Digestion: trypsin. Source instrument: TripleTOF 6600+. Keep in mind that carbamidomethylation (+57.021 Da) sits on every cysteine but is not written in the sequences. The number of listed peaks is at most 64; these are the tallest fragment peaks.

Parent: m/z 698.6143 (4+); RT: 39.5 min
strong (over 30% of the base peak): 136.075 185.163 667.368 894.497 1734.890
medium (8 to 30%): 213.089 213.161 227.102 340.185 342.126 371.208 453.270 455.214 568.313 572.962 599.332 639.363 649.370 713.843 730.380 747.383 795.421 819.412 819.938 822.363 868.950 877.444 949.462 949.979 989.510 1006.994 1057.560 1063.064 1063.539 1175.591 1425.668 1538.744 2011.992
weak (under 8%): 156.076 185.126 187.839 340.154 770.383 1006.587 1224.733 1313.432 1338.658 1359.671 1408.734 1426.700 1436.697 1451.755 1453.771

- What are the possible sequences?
  - LVDPEIINYPVLSYWDKFVESHK (prob. 99%)

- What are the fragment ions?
  136.075 (Imm-Y), 185.163 (a2), 213.089 (internal DP), 213.161 (b2), 227.102 (internal PE), 371.208 (y3), 453.270 (internal PEII), 455.214 (internal DPEI), 667.368 (b6), 730.380 (internal PEIINY), 819.412 (y13^2), 894.497 (b8), 949.462 (y15^2), 989.510 (y8), 1057.560 (b9), 1175.591 (y9), 1338.658 (y10), 1425.668 (y11), 1453.771 (b13), 1538.744 (y12), 1734.890 (y14), 2011.992 (y16)

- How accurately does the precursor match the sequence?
  The expected m/z is 698.6140, making the error +0.4 ppm.

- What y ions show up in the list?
  y3, y8, y9, y10, y11, y12, y13, y14, y15 and y16.